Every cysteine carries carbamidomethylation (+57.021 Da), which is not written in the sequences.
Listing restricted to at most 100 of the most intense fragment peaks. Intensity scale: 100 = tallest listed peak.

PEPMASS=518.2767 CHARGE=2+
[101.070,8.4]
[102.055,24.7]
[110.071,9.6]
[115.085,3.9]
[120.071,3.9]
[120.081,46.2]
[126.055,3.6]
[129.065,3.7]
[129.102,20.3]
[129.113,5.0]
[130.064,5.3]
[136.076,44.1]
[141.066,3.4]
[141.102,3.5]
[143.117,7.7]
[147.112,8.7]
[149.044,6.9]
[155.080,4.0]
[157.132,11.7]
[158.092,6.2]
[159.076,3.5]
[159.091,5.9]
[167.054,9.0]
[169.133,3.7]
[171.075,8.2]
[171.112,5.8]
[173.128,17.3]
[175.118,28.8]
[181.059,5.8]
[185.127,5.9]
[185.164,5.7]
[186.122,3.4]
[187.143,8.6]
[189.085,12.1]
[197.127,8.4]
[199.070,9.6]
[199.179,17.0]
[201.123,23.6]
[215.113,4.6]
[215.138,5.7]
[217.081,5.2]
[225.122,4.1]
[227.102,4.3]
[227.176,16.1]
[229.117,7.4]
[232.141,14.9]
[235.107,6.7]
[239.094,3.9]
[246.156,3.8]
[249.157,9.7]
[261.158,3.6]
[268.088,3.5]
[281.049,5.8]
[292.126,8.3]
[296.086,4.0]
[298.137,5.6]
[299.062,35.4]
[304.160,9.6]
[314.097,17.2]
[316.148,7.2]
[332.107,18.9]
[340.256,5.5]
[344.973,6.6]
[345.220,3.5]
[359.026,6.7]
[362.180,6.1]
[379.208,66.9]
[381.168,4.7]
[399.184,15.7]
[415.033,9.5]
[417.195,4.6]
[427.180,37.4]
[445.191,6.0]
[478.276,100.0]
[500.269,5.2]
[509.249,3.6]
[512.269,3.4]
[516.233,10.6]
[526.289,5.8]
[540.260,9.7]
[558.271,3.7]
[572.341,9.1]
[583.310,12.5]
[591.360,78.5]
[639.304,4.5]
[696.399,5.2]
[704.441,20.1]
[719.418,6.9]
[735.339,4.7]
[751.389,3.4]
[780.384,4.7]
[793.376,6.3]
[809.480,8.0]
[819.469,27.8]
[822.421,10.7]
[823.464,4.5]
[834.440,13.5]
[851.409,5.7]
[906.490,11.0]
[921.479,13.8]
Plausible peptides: {"ESDLLVFGR": "99%"}
PTMs: none | Molecular formula: C46H74N12O15 | Matched intensity: 54% | Cleavages seen: 8 of 8 | Order not fixed by the main ion series: none
Peak labels: 102.055 (a1), 120.081 (imm(F)), 129.113 (imm(R)), 158.092 (y1-NH3), 175.118 (y1), 189.085 (a2), 199.070 (b2-H2O), 199.179 (internal LL-CO), 201.123 (internal DL-CO), 215.113 (y2-NH3), 217.081 (b2), 227.176 (internal LL), 229.117 (internal DL), 232.141 (y2), 298.137 (internal SDL-H2O), 314.097 (b3-H2O), 316.148 (internal SDL), 332.107 (b3), 362.180 (y3-NH3), 379.208 (y3), 417.195 (a4), 427.180 (b4-H2O), 445.191 (b4), 478.276 (y4), 540.260 (b5-H2O), 558.271 (b5), 591.360 (y5), 704.441 (y6), 819.469 (y7), 906.490 (y8)

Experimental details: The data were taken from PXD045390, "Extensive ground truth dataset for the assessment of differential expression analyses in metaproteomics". Peptides were produced with trypsin as the protease. Acquired on Orbitrap Exploris 480 with HCD.